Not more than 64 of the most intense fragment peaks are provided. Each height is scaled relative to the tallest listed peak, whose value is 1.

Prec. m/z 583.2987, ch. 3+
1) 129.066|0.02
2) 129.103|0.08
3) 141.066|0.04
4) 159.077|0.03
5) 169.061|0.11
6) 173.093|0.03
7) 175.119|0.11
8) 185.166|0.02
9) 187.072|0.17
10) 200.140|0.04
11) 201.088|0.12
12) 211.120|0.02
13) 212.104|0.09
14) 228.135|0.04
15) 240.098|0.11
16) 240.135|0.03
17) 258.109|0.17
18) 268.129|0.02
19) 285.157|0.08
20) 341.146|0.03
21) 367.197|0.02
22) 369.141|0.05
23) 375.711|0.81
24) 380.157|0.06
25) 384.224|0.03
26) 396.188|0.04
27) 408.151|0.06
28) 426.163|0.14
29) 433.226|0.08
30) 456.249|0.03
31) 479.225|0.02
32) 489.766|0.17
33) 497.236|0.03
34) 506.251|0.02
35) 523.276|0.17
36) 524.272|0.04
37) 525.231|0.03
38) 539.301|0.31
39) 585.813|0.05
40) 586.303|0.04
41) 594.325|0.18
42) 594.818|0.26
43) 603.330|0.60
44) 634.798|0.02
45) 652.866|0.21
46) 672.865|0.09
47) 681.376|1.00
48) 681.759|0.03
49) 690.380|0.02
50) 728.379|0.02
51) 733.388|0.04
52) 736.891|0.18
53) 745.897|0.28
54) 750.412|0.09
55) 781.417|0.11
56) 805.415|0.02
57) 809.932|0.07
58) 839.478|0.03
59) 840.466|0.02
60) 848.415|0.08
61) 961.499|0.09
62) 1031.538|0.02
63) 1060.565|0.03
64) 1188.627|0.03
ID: EGAEGVQVIDARPHNR, 99%
Modified residues: none
Elemental formula: C72H118N26O25
Explained intensity: 88%
Bonds covered: 12 of 15
Protein: Rhodanese domain-containing protein (FUG_LOCUS289738, A0A2H3GCZ0)
Precursor neutral mass: 1746.874 Da
Order not fixed by the main ion series: A11-R12, P13-N15
Annotated peaks: GA internal (129.066), a2 (159.077), b2-H2O (169.061), AE-CO internal (173.093), y1 (175.119), b2 (187.072), VQ-CO internal (200.140), AE internal (201.088), VQ internal (228.135), b3-H2O (240.098), b3 (258.109), GVQ internal (285.157), y6-NH3^2 (367.197), b4-H2O (369.141), y6^2 (375.711), GVQV internal (384.224), b5-H2O (426.163), y7^2 (433.226), QVID internal (456.249), y8^2 (489.766), y4-NH3 (506.251), y4 (523.276), b6-H2O (525.231), y9^2 (539.301), y10-H2O^2 (594.325), y10-NH3^2 (594.818), y10^2 (603.330), y11^2 (652.866), y12-NH3^2 (672.865), y12^2 (681.376), y6-NH3 (733.388), y13-H2O^2 (736.891), y13^2 (745.897), y6 (750.412), y14^2 (781.417), y15^2 (809.932), y7-NH3 (848.415), y8-NH3 (961.499), y9-NH3 (1060.565), y10-NH3 (1188.627)

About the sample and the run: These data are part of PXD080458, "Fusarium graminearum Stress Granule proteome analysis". Biological source: Fusarium graminearum. Digest: trypsin. MS/MS acquired on Q Exactive.